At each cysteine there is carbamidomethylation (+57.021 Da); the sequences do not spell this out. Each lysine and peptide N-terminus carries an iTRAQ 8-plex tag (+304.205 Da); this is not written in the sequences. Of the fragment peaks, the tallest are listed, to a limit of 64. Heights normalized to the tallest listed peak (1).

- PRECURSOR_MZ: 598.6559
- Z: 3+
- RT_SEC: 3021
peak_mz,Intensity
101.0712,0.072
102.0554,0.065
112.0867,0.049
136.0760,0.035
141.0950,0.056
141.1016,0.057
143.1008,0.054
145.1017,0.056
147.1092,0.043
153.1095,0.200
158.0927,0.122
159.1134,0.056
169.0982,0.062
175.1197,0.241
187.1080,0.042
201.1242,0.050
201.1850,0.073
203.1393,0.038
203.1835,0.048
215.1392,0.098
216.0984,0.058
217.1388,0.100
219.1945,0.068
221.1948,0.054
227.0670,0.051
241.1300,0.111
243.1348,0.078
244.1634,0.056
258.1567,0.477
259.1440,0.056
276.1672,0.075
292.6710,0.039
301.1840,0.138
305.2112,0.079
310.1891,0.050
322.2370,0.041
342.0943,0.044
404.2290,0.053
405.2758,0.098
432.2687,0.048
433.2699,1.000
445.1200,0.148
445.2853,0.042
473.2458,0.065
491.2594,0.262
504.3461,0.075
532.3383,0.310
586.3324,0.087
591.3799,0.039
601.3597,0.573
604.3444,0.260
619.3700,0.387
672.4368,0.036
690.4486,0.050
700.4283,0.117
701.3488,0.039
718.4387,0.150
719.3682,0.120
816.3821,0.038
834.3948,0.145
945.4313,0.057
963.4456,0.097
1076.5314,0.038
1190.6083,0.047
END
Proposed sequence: QVSVLEDDLSQTR (confidence 99%)
Theoretical neutral mass: 1792.9474 Da
Precursor mass error: -0.8 ppm
Matched intensity: 77%
Cleavages seen: 12 of 12
From protein: Nuclear distribution protein nudE-like 1 (Ndel1, Q78PB6)
Residues: 93-105
Annotated peaks:
ion	m/z
b_1	433.2699
b_3-H2O	601.3597
y_2-H2O	258.1567
b_3	619.3700
b_2	532.3383
y_4	491.2594
y_5	604.3444
y_1	175.1197
b_4	718.4387
y_7	834.3948
y_1-NH3	158.0927
y_6	719.3682
b_4-H2O	700.4283
int LE-CO	215.1392
a_1	405.2758
y_8	963.4456
y_5-H2O	586.3324
whole tag	305.2112
int LE	243.1348
y_2	276.1672
a_2	504.3461
imm(Q)	101.0712
y_4-H2O	473.2458
imm(E)	102.0554
int VS-H2O	169.0982
int SQ	216.0984
y_8-H2O	945.4313
int VS-CO	159.1134
y_2-NH3	259.1440
y_3	404.2290
int LS	201.1242
a_4	690.4486
imm(R-NH3)	112.0867
b_8	1190.6083
int VS	187.1080
a_3	591.3799
y_6-H2O	701.3488
y_7-H2O	816.3821
y_9	1076.5314

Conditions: The specimen is from Rattus rattus. Experimental condition: material: INS-1E insulinoma cells; strain: INS-1E. The proteins were cleaved with trypsin. For these measurements the instrument was LTQ Orbitrap Velos and fragmentation was done by HCD.